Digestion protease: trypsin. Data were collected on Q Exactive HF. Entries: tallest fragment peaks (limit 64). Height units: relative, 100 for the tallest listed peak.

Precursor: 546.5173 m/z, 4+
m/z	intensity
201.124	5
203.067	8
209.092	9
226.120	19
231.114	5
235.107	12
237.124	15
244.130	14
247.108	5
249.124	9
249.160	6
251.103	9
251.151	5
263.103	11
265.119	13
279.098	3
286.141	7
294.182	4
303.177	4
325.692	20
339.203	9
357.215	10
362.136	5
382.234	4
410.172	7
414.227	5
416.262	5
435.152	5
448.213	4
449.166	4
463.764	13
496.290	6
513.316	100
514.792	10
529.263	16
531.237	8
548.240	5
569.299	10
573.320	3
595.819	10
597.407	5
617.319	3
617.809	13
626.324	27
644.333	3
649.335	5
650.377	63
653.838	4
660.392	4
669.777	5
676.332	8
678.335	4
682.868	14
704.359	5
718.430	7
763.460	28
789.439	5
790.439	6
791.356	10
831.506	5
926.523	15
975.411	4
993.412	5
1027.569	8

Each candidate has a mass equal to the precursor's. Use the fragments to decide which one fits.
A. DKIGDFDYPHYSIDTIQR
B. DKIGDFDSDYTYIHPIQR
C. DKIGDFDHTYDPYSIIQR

DKIGDFDSDYTYIHPIQR, labeled B.

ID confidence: confident
Assigned peaks: {"303.177": "y2", "416.262": "y3", "513.316": "y4", "650.377": "y5", "325.692": "y5²⁺", "763.460": "y6", "382.234": "y6²⁺", "926.523": "y7", "463.764": "y7²⁺", "1027.569": "y8", "595.819": "y9²⁺", "244.130": "b2", "357.215": "b3", "529.263": "b5", "676.332": "b6", "791.356": "b7", "993.412": "b9", "496.290": "y4-NH3", "644.333": "y10-H2O²⁺", "226.120": "b2-H2O", "339.203": "b3-H2O", "975.411": "b9-H2O", "203.067": "internal DS", "235.107": "internal DF-CO", "237.124": "internal YT-CO", "247.108": "internal YT-H2O", "251.103": "internal DY-CO", "251.151": "internal IH", "263.103": "internal DF", "265.119": "internal YT", "279.098": "internal DY", "286.141": "internal IGD", "435.152": "internal GDFD"}